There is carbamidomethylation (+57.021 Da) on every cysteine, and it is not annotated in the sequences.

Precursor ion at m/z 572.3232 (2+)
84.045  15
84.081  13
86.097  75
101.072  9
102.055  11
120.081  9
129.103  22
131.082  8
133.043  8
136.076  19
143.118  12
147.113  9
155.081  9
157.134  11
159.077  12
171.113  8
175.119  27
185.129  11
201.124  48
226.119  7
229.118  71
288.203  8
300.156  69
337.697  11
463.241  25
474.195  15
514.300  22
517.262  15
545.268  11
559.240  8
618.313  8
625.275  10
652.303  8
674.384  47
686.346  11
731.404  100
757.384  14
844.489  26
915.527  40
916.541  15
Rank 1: VEALGPTVTTR, confident
Modified residues: none | Chemical formula: C49H86N14O17 | Calculated mass: 1142.6295 Da | Mass error: +2.0 ppm | Intensity explained: 67% | Bond coverage: 5 of 10 | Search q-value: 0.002 | Specificity: one end was not made by the enzyme | Residues whose order the peaks leave open: V1-E2, P6-T10
Peaks accounted for: 175.12 y1, 674.38 y6, 337.70 y6^2, 731.40 y7, 844.49 y8, 915.53 y9, 229.12 b2, 300.16 b3, 201.12 a2, 143.12 int LG-CO, 155.08 int GP, 157.13 int AL-CO, 171.11 int LG, 185.13 int AL, 84.05 imm E-H2O, 86.10 imm L/I, 102.06 imm E

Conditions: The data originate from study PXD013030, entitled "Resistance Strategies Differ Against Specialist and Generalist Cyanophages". Sample details: organism: Synechococcus; treatment: cyanophage infection. Digestion protease: trypsin. For these measurements the instrument was Q Exactive and fragmentation was done by HCD.